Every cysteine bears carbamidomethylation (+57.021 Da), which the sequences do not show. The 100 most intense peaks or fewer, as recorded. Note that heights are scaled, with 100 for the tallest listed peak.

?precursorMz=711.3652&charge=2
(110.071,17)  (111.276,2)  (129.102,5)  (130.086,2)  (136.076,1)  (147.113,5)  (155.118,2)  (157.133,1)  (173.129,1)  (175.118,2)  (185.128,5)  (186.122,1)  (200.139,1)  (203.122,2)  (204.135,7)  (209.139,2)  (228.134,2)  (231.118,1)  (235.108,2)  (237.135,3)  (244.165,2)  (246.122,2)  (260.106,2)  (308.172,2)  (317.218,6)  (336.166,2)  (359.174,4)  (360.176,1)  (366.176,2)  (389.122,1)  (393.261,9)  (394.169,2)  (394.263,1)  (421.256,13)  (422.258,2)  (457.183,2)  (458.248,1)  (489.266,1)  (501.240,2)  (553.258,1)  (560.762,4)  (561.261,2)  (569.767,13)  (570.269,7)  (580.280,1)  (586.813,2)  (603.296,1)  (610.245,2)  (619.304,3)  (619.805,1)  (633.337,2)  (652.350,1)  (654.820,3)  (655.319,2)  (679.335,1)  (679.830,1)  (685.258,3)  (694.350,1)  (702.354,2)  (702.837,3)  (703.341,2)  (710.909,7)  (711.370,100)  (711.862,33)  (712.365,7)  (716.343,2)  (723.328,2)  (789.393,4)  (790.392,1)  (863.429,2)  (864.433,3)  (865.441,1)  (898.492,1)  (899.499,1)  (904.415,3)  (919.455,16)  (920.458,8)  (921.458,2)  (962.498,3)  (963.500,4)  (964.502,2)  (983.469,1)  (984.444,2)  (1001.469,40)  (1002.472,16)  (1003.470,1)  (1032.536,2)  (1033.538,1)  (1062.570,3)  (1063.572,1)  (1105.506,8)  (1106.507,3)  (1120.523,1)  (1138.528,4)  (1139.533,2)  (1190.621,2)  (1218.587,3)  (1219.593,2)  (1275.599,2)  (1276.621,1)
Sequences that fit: {"IAVHPDWNGDLGK": "99%"}
Formula: C64H96N18O19
Calculated mass: 1420.7099 Da
Intensity explained: 46%
Bond coverage: 10 of 12
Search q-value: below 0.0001
Precursor neutral mass: 1420.716 Da
Stretches of unproven order: W7-N8, G9-D10
Interpreted peaks: immonium H = 110.07, y_1-H2O = 129.10, y_1-NH3 = 130.09, y_1 = 147.11, a_2 = 157.13, b_2 = 185.13, y_2-H2O = 186.12, y_2 = 204.14, int VH-CO = 209.14, int VH = 237.14, int AVH = 308.17, y_3 = 317.22, a_4 = 393.26, a_4 M+1 = 394.26, b_4 = 421.26, b_4 M+1 = 422.26, y_5 = 489.27, y_9^2 = 501.24, b_10^2 = 553.26, y_10-H2O^2 = 560.76, y_10-H2O^2 M+1 = 561.26, y_10^2 = 569.77, y_10^2 M+1 = 570.27, y_11^2 = 619.30, y_11^2 M+1 = 619.81, b_6 = 633.34, y_12^2 = 654.82, y_12^2 M+1 = 655.32, int PDWNGD = 685.26, prec-H2O^2 = 702.35, y_7 = 789.39, y_7 M+1 = 790.39, y_8 = 904.42, y_9-NH3 = 984.44, y_9 = 1001.47, y_9 M+1 = 1002.47, y_9 M+2 = 1003.47, b_10 = 1105.51, b_10 M+1 = 1106.51, y_10-H2O = 1120.52, y_10 = 1138.53, y_10 M+1 = 1139.53, b_11 = 1218.59, b_11 M+1 = 1219.59

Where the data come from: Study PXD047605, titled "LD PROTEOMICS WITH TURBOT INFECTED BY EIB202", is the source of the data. Source organism: Scophthalmus maximus. Sample details: material: liver lipid droplets; time: 48 hours post-injection; treatment: PBS injection (control). Protein cleavage by trypsin. Spectra were acquired by HCD fragmentation; the instrument was Q Exactive HF.